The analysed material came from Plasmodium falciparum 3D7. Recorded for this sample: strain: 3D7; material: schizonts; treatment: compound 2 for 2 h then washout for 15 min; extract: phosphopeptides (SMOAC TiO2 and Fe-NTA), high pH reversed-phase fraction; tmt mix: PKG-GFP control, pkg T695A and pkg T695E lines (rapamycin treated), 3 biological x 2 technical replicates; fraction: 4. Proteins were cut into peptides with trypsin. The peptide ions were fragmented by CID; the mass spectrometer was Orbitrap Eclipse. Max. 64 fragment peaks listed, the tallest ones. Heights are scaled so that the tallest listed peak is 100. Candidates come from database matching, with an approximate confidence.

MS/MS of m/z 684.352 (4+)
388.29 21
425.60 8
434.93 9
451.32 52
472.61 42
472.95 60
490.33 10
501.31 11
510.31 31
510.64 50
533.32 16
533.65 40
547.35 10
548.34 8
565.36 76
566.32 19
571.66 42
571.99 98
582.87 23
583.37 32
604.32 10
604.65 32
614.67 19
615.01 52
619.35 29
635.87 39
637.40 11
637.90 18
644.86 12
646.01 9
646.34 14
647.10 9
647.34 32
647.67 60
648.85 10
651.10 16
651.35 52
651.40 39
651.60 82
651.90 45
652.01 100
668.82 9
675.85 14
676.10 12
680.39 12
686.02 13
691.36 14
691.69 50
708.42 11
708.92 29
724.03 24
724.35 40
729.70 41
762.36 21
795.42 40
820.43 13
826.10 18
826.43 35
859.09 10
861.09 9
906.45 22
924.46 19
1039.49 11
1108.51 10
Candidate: (+304.21)-K(+304.21)IENAHNLS(+79.97)DEDDNK(+304.21) - near certain
Modifications: a TMTpro tag on the N-terminus, a TMTpro tag on K1, phosphorylation on S9 and a TMTpro tag on K15; Protein's organism: Plasmodium falciparum
Ion assignments:
y1	451.32
y2	565.36
y3	680.39
y4	795.42
y5	924.46
y6	1039.49
b3 2+	490.33
b4 2+	547.35
b5 2+	582.87
b6 2+	651.40
b7 2+	708.42
b7 3+	472.61
b8 3+	510.31
b10 3+	604.32
y2-NH3	548.34
y5-H2O	906.45
y7-H3PO4	1108.51
b7 3+ 13C	472.95
b8 3+ 13C	510.64
b5 2+ 13C	583.37
b6 2+ 13C	651.90